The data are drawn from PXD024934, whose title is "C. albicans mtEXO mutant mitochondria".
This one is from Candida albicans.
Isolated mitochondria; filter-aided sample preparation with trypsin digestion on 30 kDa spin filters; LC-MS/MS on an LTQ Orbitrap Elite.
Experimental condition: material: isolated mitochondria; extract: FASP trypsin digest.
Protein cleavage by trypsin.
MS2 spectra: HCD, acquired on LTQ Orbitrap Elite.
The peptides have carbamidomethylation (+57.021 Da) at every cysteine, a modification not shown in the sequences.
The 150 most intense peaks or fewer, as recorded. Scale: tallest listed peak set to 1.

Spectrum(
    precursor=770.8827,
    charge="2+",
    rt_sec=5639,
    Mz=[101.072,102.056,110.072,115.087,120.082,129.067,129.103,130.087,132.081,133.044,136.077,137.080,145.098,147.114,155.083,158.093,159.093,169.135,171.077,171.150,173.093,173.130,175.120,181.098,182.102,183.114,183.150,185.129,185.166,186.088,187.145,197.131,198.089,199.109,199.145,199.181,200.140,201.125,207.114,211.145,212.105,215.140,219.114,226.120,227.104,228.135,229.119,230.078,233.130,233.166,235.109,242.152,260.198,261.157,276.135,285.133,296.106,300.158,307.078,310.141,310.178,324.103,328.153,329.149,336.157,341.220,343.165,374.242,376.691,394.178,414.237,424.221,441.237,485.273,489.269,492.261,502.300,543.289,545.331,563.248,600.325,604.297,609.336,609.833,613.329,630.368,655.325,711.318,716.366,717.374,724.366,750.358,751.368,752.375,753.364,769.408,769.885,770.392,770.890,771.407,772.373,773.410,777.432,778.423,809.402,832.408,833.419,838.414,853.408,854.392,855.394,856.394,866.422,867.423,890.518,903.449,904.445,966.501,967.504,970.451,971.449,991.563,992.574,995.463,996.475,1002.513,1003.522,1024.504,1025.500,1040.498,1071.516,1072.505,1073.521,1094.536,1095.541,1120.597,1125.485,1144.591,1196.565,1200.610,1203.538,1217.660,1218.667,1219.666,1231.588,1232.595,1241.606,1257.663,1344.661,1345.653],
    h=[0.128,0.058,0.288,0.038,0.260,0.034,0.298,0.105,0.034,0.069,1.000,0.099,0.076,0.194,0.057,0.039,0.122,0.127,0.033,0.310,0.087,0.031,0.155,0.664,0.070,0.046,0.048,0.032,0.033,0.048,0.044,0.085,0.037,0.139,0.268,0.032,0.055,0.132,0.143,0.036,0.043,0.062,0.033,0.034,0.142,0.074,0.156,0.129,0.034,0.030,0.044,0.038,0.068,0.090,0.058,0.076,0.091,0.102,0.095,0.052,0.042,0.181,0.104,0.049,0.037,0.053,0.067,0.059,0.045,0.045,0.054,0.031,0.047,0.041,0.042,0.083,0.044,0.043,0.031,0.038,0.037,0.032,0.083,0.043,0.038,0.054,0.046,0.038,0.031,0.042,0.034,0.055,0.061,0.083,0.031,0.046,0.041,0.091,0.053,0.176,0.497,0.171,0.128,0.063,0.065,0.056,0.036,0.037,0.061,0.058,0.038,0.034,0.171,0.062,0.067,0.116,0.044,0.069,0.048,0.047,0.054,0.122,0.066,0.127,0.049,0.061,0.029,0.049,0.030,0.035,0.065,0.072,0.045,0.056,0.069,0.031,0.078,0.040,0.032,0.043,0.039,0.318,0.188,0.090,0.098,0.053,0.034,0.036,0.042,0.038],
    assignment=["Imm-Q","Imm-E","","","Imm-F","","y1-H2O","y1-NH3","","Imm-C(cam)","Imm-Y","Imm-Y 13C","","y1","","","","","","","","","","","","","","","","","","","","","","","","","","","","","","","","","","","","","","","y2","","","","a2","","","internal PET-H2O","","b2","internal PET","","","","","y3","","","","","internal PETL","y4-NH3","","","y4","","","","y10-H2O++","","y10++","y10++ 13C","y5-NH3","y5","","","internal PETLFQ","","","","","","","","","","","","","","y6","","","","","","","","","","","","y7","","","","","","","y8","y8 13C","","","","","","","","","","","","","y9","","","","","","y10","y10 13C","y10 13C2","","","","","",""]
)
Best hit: YCPETLFQQNLK, probability 99%
Modifications: only the fixed ones | Molecular formula: C69H105N17O21S | Calculated mass: 1539.7392 Da | Precursor mass error: +7.6 ppm | Bonds covered: 10 of 11 | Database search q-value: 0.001 | Organism: Candida albicans | Residues the ladder does not order: Y1-C2